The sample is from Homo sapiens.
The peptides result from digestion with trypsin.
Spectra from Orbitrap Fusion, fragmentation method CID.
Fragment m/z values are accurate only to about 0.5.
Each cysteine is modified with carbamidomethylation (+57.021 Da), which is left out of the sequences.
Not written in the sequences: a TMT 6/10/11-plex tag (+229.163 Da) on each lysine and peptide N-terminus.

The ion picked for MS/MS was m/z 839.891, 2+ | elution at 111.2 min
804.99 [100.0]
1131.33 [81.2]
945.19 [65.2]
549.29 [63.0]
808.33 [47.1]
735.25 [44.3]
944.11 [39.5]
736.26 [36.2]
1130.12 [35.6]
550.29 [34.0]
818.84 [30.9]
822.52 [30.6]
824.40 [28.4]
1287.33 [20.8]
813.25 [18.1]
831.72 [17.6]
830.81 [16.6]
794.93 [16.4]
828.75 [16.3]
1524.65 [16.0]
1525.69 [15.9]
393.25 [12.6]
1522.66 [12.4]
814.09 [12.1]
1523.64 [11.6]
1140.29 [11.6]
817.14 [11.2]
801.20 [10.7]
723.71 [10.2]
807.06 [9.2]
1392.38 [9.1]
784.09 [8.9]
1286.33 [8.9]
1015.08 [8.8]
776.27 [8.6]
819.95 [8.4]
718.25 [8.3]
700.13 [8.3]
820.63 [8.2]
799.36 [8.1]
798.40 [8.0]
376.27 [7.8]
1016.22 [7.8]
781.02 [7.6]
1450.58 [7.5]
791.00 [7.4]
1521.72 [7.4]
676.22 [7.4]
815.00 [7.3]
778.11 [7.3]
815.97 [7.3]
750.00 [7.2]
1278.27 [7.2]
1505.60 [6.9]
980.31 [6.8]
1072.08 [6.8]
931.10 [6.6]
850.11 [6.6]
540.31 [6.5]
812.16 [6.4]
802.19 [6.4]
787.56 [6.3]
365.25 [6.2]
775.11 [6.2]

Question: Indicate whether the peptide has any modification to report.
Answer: No modification to report.

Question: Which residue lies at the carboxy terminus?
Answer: R = arginine.

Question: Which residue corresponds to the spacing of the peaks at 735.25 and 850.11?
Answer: Gap: 114.86 | Match: aspartate (D) | Residue mass: 115.03

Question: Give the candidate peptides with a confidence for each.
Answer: YFCEDADFNLR
Estimated probability: 99%
Competing matches: none

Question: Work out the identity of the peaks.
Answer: 549.29 is y4, 735.25 is y6, 850.11 is y7, 1286.33 is y10, 393.25 is b1, 540.31 is b2, 700.13 is b3, 944.11 is b5, 1130.12 is b7, 718.25 is y6-17, 365.25 is a1, 801.20 is a4, 830.81 is precursor-18^2

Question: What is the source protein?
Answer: GREB1-like protein (GREB1L, Q9C091), residues 1711 to 1721.